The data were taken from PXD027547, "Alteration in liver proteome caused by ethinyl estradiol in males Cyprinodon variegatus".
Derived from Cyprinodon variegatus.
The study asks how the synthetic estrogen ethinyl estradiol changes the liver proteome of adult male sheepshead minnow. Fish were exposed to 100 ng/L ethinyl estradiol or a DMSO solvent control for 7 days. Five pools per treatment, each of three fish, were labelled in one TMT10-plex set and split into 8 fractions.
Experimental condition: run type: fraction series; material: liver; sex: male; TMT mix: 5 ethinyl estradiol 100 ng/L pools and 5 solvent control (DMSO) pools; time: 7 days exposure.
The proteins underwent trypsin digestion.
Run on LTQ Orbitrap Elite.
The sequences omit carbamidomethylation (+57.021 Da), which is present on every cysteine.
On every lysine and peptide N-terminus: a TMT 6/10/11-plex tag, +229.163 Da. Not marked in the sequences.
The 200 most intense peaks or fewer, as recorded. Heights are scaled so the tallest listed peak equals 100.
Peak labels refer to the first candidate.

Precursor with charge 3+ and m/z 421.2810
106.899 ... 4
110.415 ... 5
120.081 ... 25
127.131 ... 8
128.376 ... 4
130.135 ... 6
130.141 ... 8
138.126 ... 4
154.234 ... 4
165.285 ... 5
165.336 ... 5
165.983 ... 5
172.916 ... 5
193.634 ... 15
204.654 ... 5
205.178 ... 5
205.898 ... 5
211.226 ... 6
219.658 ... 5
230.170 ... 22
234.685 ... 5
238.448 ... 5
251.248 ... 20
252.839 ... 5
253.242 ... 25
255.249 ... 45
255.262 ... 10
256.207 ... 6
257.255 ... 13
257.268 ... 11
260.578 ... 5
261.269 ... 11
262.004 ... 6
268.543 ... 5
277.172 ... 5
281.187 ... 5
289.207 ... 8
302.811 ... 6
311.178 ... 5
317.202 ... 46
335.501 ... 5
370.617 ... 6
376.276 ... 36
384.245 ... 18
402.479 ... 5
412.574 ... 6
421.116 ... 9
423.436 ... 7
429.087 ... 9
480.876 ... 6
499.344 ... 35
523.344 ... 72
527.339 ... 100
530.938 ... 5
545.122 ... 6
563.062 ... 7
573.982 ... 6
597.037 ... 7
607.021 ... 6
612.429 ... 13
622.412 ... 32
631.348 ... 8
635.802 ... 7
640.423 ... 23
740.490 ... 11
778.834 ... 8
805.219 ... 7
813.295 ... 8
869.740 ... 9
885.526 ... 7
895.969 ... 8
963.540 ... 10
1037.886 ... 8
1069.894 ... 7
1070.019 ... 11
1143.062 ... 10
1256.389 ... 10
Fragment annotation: 376.276 [y1 +K]; 523.344 [y2 +F]; 622.412 [y3 +V]; 317.202 [b1 +S]; 527.339 [b3 +PL]; 640.423 [b4 +I]; 289.207 [a1]; 499.344 [a3]; 612.429 [a4]; 120.081 [imm(F)]; 230.170 [tag ion]; 127.131 [reporter]; 130.135 [reporter]; 130.141 [reporter]
Best candidate: SPLIVFK 0.95
Precursor error: +0.0 ppm
Bond coverage: 5 of 6
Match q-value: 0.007
Measured neutral mass: 1260.821 Da
Order not shown by the fragments: P2-L3